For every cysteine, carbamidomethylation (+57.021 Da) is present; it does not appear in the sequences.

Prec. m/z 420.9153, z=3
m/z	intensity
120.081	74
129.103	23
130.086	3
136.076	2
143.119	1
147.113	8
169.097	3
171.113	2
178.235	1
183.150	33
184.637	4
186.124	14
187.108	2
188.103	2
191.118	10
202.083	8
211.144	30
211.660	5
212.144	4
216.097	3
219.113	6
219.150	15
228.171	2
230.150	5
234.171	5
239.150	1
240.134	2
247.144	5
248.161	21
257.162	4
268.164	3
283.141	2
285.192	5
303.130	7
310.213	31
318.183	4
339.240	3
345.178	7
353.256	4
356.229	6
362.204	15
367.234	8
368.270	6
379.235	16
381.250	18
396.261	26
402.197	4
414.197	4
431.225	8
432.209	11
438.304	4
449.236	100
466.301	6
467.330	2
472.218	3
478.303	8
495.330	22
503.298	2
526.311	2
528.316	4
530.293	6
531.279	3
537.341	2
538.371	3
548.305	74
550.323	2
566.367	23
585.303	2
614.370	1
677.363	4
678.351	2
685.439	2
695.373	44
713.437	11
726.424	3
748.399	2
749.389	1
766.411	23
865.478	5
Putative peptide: GKPIVAFVSNTK
Match confidence: near certain
PTMs: none
Precursor mass error: +0.2 ppm
Share of listed intensity explained: 88%
Bonds covered: 9 of 11
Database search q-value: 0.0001
Protein match: Uncharacterized protein LOC113494683 (LOC113494683, A0A7E5VKR0)
Residues: 394-405
Order taken from the database: G1-K2, P3-I4
Fragment ions: {"y4": 449.24, "y5": 548.31, "F immonium": 120.08, "y6": 695.37, "int. PI-CO": 183.15, "int. PIV": 310.21, "int. PI": 211.14, "b4": 396.26, "b6": 566.37, "y7": 766.41, "y1-H2O": 129.10, "b5": 495.33, "y2": 248.16, "int. PIVA": 381.25, "b4-NH3": 379.24, "y3": 362.20, "int. FV-CO": 219.15, "b2": 186.12, "y4-NH3": 432.21, "b7": 713.44, "int. AF-CO": 191.12, "int. SN": 202.08, "b5-NH3": 478.30, "y4-H2O": 431.23, "y1": 147.11, "y3-NH3": 345.18, "int. SNT": 303.13, "int. AF": 219.11, "y5-H2O": 530.29, "y2-H2O": 230.15, "y8": 865.48, "int. FV": 247.14, "int. VSNT": 402.20, "int. PIVAF": 528.32, "y6-H2O": 677.36, "int. VAF": 318.18, "y5-NH3": 531.28, "int. NT": 216.10, "b2-NH3": 169.10, "a6": 538.37, "y1-NH3": 130.09, "int. KPI": 339.24, "int. VS": 187.11, "y6-NH3": 678.35, "y7-H2O": 748.40, "int. NT-CO": 188.10, "a7": 685.44, "int. VA": 171.11, "int. VA-CO": 143.12, "y7-NH3": 749.39}

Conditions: The study covers Spodoptera frugiperda and Trichoplusia ni. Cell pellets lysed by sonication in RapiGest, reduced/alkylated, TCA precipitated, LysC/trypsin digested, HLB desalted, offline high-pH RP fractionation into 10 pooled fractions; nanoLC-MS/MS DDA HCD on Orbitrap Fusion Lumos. Cleavage enzyme: trypsin. Fragments with a clear isotope pattern were recalculated as singly charged ions.